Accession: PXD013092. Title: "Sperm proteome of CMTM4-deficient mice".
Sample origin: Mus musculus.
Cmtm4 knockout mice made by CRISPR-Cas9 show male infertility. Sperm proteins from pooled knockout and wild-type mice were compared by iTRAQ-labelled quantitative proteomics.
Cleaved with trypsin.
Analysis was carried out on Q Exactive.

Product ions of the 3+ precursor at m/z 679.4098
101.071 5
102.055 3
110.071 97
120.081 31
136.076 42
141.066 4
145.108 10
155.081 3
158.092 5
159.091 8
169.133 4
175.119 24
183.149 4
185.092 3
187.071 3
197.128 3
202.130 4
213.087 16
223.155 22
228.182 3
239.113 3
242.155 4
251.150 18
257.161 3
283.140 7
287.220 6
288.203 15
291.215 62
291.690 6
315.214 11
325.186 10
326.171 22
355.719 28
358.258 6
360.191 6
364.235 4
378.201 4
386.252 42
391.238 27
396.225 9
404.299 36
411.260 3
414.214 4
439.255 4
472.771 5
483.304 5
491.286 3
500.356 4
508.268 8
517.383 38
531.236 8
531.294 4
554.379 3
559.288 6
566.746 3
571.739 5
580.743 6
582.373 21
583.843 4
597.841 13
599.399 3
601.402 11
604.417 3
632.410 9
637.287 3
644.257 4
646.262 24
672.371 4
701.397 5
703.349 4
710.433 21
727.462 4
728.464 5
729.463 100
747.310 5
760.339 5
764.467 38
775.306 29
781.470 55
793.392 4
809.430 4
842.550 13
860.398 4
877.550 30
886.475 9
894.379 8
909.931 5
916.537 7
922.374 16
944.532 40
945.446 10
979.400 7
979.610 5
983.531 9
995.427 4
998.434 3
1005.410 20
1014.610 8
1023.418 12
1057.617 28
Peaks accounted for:
mz,ion
729.463,y5
110.071,Imm-H
291.215,y1
781.470,b7
136.076,Imm-Y
386.252,b3
944.532,b8
517.383,y3
404.299,y2
1057.617,b9
223.155,int. LH-CO
326.171,int. IPD
582.373,b5
710.433,b6
251.150,int. LH
213.087,int. PD
842.550,y6
597.841,b10 2+
315.214,b2
325.186,int. PVQ
145.108,intact tag
396.225,int. APVQ
632.410,y4
916.537,a8
559.288,int. PVQAY
358.258,a3
287.220,a2
101.071,Imm-Q
483.304,b4
979.610,y7
414.214,int. YLH
672.371,int. PVQAYL
364.235,int. LHI
500.356,y3-NH3
169.133,int. PV-CO
439.255,int. IPDI
202.130,b1
554.379,a5
197.128,int. PV
185.092,int. PD-CO
Top candidate: [iTRAQ4plex]-GLAPVQAYLHIPDIIK[iTRAQ4plex] (prob. 99%)
Mods: an iTRAQ 4-plex tag on the N-terminus and an iTRAQ 4-plex tag on K16
Elemental formula: C91[13C]6H158N22[15N]2O23
Mass error: +0.1 ppm
Intensity explained: 60%
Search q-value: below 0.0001
Observed mass: 2035.208 Da
Order taken from the database: none